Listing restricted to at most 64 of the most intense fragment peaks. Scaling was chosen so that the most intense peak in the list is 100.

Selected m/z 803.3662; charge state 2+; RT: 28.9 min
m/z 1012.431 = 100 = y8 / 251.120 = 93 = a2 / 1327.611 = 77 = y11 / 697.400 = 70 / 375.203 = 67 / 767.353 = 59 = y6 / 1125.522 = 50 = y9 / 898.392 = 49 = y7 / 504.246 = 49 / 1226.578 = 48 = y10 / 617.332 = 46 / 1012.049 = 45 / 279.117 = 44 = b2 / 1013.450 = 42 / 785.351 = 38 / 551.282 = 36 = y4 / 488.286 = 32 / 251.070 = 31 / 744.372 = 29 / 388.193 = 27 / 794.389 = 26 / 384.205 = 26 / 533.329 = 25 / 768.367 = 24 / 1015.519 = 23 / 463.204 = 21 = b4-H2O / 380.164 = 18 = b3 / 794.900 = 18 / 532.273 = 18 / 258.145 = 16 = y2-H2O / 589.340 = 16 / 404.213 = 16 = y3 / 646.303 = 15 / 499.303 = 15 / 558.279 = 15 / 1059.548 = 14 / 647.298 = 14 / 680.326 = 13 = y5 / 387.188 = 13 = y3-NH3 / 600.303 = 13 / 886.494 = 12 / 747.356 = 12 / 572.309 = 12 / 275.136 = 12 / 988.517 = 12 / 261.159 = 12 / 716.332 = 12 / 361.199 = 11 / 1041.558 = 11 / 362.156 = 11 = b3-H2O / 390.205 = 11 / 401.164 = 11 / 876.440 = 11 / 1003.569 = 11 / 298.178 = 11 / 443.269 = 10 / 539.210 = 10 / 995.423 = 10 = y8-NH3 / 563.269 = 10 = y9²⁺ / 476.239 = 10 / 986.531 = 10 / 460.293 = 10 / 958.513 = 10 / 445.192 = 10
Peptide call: FMTTLNMSEFQEK
Chance of being right: 0.99
Modifications: none
Chemical formula: C70H108N16O23S2
Intensity explained: 41%
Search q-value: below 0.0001
Order not fixed by the main ion series: F1-M2, Q11-K13

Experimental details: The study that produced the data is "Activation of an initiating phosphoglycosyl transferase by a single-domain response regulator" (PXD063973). The sample analysed here came from Myxococcus xanthus DK 1622. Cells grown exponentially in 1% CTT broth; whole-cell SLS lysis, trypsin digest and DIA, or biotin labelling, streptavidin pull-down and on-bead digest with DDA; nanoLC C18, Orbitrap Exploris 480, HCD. Proteins were proteolysed with trypsin. The measurements used Orbitrap Exploris 480 as the mass spectrometer and HCD for fragmentation.